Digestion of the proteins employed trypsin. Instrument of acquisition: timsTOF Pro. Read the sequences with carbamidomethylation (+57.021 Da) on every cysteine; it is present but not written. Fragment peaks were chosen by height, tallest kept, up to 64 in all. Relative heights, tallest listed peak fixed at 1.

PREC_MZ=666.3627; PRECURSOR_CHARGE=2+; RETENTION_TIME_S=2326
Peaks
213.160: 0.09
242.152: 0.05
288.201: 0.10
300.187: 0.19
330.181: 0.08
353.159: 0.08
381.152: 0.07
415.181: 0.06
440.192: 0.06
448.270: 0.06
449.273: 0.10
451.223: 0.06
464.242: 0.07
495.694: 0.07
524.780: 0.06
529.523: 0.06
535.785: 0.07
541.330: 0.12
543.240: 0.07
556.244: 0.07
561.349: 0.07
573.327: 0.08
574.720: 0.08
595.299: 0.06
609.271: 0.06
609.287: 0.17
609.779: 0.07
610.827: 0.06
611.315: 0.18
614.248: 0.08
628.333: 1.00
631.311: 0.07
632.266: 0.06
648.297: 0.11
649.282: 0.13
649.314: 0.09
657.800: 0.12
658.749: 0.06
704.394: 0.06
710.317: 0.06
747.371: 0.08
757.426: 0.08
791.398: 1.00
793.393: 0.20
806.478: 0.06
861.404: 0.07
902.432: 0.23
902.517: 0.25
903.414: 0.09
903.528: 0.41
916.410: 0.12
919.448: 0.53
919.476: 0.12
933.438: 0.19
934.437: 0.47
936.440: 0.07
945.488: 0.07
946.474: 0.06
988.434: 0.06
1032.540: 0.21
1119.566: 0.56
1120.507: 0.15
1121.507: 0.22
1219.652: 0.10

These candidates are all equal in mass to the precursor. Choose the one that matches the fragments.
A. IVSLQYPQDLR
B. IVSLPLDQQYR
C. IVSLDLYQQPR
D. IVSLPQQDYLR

(A)
For the b and y ions, the match counts are 10 for A, 5 for B, 5 for C and 6 for D.

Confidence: 99%
Labelled peaks: y_6 (791.398), y_5 (628.333), y_9 (1119.566), y_7-NH3 (902.432), y_8 (1032.540), b_3 (300.187), y_5-NH3 (611.315), b_5 (541.330), y_7 (919.476), y_2 (288.201), b_2 (213.160), b_6 (704.394), y_7-H2O^2 (451.223)